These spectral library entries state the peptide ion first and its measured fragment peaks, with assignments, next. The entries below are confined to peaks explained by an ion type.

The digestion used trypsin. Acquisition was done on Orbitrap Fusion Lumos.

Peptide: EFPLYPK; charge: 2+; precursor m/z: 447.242
102.054,4 <a1>
120.081,37 <Imm-F>
129.102,13 <y1-H2O>
130.086,6 <y1-NH3>
136.075,7 <Imm-Y>
147.113,18 <y1>
183.149,25 <int PL-CO>
211.144,38 <int PL>
226.154,12 <y2-H2O>
244.165,84 <y2>
249.123,59 <a2>
259.107,3 <b2-H2O>
277.118,2 <b2>
356.159,11 <b3-H2O>
374.206,20 <y6-NH3²⁺>
389.218,3 <y3-H2O>
407.228,43 <y3>
471.258,3 <int PLYP>
520.311,17 <y4>
617.364,100 <y5>
Reliability: very strong, 98%

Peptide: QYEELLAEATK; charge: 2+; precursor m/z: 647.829
102.055,25 <Imm-E>
130.086,25 <y1-NH3>
147.113,52 <y1>
248.160,33 <y2>
264.134,43 <a2>
275.102,31 <b2-NH3>
319.197,39 <y3>
404.145,39 <b3-NH3>
448.239,40 <y4>
519.277,93 <y5>
533.188,46 <b4-NH3>
632.361,100 <y6>
745.445,63 <y7>
758.370,26 <b6-H2O>
874.487,58 <y8>
958.446,26 <b8-H2O>
1003.528,81 <y9>
Reliability: very strong, 99%